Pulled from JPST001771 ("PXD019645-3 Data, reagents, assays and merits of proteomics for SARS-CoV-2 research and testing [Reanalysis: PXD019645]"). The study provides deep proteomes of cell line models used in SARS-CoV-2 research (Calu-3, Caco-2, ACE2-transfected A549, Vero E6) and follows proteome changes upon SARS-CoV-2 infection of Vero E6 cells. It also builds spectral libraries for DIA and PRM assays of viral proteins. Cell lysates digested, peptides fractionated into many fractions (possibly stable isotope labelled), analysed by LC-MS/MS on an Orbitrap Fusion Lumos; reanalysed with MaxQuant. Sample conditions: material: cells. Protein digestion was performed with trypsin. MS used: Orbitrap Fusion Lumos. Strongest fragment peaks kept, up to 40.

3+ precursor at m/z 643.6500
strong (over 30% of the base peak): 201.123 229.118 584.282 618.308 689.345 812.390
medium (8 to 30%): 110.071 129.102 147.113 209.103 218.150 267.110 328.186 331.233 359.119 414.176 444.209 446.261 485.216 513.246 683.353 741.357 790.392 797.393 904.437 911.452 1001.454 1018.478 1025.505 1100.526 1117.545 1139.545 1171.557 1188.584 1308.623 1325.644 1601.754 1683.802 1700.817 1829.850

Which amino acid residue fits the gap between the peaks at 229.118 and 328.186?
Spacing 99.068 -> valine (V), residue mass 99.068.

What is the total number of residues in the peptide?
18 residues long.

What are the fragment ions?
110.071 [Imm-H], 129.102 [y1-H2O], 147.113 [y1], 201.123 [a2], 209.103 [int. HA], 218.150 [y2], 229.118 [b2], 267.110 [int. EH], 328.186 [b3], 331.233 [y3], 359.119 [int. AGDD], 414.176 [int. FEH], 444.209 [y9-NH3++], 446.261 [y4], 485.216 [int. FEHA], 513.246 [int. VFEH], 618.308 [y6], 689.345 [y7], 741.357 [b6], 790.392 [y8], 812.390 [b7], 904.437 [y9], 911.452 [b8], 1001.454 [y10-NH3], 1018.478 [y10], 1025.505 [b9], 1100.526 [y11-NH3], 1117.545 [y11], 1139.545 [b10], 1171.557 [y12-NH3], 1188.584 [y12], 1308.623 [y13-NH3], 1325.644 [y13], 1601.754 [y15], 1683.802 [y16-NH3], 1700.817 [y16], 1829.850 [y17]

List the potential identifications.
1. VEVFEHAVNNTAGDDLAK 99%

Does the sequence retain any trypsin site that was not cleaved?
Missed sites: 0.

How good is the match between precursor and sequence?
A theoretical m/z of 643.6498 puts the error at +0.3 ppm.

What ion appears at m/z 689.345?
The peak at m/z 689.345 is y7: the last 7 residues (AGDDLAK), charge 1+.

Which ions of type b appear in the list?
b2, b3, b6, b7, b8, b9 and b10.